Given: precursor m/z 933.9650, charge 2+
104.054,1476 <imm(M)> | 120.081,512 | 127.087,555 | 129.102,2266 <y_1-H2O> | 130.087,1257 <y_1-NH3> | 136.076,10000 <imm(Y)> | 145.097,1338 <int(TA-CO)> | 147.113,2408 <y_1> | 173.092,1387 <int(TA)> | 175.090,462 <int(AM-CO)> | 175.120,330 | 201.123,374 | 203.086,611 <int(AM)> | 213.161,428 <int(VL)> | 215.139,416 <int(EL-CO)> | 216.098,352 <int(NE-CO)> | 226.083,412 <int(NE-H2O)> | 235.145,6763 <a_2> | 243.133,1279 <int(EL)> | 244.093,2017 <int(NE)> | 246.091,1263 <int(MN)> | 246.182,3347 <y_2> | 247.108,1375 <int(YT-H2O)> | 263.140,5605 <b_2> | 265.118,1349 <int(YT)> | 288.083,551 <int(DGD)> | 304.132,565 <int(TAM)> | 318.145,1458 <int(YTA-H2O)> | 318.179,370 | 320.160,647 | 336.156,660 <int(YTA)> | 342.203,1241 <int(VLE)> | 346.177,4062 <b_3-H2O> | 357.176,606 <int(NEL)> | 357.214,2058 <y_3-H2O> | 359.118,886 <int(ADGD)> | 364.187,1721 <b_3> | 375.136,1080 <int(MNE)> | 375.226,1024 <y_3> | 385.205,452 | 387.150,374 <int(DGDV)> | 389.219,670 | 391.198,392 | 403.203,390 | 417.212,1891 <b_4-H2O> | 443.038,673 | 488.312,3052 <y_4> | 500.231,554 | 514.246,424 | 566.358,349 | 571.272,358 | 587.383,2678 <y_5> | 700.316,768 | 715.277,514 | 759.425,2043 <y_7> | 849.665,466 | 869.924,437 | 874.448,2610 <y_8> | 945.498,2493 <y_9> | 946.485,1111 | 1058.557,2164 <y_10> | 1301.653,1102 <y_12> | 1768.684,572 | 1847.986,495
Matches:
1. VYTAMNELADGDVLEVK 0.99
Theoretical neutral mass: 1865.9081 Da
Precursor mass error: +3.9 ppm
Explained intensity: 88%
Cleavages seen: 12 of 16
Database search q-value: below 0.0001
Neutral mass: 1865.915 Da
Order taken from the database: V1-Y2, A4-M5, N6-E7, G11-D12

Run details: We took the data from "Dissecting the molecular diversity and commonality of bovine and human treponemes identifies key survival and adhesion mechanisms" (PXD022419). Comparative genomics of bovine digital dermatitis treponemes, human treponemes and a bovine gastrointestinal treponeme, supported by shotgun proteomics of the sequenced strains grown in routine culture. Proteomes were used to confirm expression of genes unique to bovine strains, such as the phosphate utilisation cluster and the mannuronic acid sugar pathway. Conditions of this sample: material: cell pellet. Enzymatic digestion was performed using trypsin. For these measurements the instrument was Q Exactive.